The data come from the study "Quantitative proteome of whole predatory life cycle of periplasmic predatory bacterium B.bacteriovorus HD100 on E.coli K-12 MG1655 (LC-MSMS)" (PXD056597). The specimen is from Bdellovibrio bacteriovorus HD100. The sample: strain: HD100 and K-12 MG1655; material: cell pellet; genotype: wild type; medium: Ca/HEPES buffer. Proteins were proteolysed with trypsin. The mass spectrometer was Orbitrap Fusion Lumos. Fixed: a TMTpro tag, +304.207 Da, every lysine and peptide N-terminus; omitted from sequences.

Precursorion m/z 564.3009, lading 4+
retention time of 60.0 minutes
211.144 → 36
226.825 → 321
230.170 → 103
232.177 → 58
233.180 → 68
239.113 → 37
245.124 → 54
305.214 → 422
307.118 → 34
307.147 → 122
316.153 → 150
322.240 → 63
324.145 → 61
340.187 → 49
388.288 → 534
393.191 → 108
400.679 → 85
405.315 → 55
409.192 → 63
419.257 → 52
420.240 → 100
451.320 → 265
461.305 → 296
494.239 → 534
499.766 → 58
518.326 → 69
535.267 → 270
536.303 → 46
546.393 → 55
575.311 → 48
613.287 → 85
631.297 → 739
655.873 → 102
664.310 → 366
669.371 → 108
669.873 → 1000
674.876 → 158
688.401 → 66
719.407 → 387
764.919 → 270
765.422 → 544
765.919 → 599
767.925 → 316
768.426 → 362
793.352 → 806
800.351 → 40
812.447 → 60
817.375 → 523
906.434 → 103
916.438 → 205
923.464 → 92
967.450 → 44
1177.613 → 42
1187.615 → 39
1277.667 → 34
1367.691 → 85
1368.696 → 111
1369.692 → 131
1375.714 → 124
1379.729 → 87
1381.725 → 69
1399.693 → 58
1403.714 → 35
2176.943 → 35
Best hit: DDEEIKVWHTMSR
Est. probability: 99%
Modifications: only the fixed ones; Theoretical neutral mass: 2253.1709 Da; Precursor error: +1.6 ppm; Matched intensity: 54%; Bonds covered: 10 of 12; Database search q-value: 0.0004; Protein's organism: Bdellovibrio bacteriovorus; Observed mass: 2253.174 Da; Order taken from the database: M11-R13
Annotation:
211.144 → 36 none
226.825 → 321 none
230.170 → 103 none
232.177 → 58 none
233.180 → 68 none
239.113 → 37 y4-NH3++
245.124 → 54 y2-NH3
305.214 → 422 tag ion
307.118 → 34 none
307.147 → 122 y5-H2O++
316.153 → 150 y5++
322.240 → 63 none
324.145 → 61 int WH
340.187 → 49 none
388.288 → 534 none
393.191 → 108 y3
400.679 → 85 y6-NH3++
405.315 → 55 none
409.192 → 63 y6++
419.257 → 52 none
420.240 → 100 b1
451.320 → 265 none
461.305 → 296 none
494.239 → 534 y4
499.766 → 58 none
518.326 → 69 none
535.267 → 270 b2
536.303 → 46 none
546.393 → 55 int IK
575.311 → 48 none
613.287 → 85 y5-H2O
631.297 → 739 y5
655.873 → 102 none
664.310 → 366 b3
669.371 → 108 none
669.873 → 1000 b6++
674.876 → 158 y8++
688.401 → 66 none
719.407 → 387 b7++
764.919 → 270 none
765.422 → 544 none
765.919 → 599 none
767.925 → 316 none
768.426 → 362 none
793.352 → 806 b4
800.351 → 40 y6-NH3
812.447 → 60 b8++
817.375 → 523 y6
906.434 → 103 b5
916.438 → 205 y7
923.464 → 92 none
967.450 → 44 none
1177.613 → 42 none
1187.615 → 39 none
1277.667 → 34 none
1367.691 → 85 none
1368.696 → 111 none
1369.692 → 131 none
1375.714 → 124 none
1379.729 → 87 none
1381.725 → 69 none
1399.693 → 58 none
1403.714 → 35 none
2176.943 → 35 none